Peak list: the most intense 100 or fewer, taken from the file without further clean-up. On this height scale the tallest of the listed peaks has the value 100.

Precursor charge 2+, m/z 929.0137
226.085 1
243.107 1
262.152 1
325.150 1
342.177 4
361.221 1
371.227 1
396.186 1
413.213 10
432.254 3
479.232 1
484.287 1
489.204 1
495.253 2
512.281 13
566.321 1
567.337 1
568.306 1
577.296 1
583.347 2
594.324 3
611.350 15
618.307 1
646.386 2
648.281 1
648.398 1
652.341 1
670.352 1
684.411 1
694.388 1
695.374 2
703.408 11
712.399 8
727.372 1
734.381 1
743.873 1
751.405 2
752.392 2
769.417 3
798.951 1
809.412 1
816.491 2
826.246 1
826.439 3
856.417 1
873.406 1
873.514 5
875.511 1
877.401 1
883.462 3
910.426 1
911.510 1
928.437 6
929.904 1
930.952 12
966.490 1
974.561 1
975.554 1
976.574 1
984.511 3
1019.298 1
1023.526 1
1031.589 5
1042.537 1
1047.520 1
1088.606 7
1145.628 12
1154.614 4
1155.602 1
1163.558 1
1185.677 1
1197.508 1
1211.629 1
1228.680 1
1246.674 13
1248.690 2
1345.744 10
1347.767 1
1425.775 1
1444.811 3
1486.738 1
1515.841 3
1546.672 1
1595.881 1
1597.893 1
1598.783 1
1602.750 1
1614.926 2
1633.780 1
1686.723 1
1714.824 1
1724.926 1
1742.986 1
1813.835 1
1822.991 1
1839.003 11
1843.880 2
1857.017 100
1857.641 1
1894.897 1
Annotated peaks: y2 262.15; y3 361.22; y4 432.25; y5 646.39; y6 703.41; y7 816.49; y8 873.51; y9 974.56; y10 1031.59; y11 1088.61; y12 1145.63; y13 1246.67; y14 1345.74; y15 1444.81; y16 1515.84; y17 1614.93; y18 1742.99; b2 243.11; b3 342.18; b4 413.21; b5 512.28; b6 611.35; b7 712.40; b8 769.42; b9 826.44; b10 883.46; b11 984.51; b13 1154.61; b14 1211.63; b15 1425.78; b17 1595.88; y17-NH3 1597.89; y17-H2O(2+) 798.95; b2-NH3 226.09; b3-NH3 325.15; b4-NH3 396.19; b5-NH3 495.25; b6-NH3 594.32; b7-H2O 694.39; b7-NH3 695.37; b8-H2O 751.41; b8-NH3 752.39; b9-NH3 809.41; b11-H2O 966.49; b12-H2O 1023.53; a5 484.29; p 1857.02; AVVT internal 371.23
Top hit: NQVAVVTGGGTGIGK[hydroxyisobutyryl]AVSR, 0.90
Elemental formula: C78H137N25O27
Calculated monoisotopic mass: 1856.0116 Da
Matched intensity: 81%
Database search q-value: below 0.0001
Protein match: Peroxisomal trans-2-enoyl-CoA reductase (Pecr, Q99MZ7)
Location: 18-36
Organism: Mus musculus
Observed mass: 1856.013 Da
Residues whose order the peaks leave open: S18-R19

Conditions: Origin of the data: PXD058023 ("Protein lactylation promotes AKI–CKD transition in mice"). Source organism: Mus musculus. Sample details: material: kidney. Proteolysis: trypsin. Tandem mass spectra were obtained on timsTOF Pro. Peaks come from MaxQuant's processed lists, in which most multiply charged fragments are given as 1+.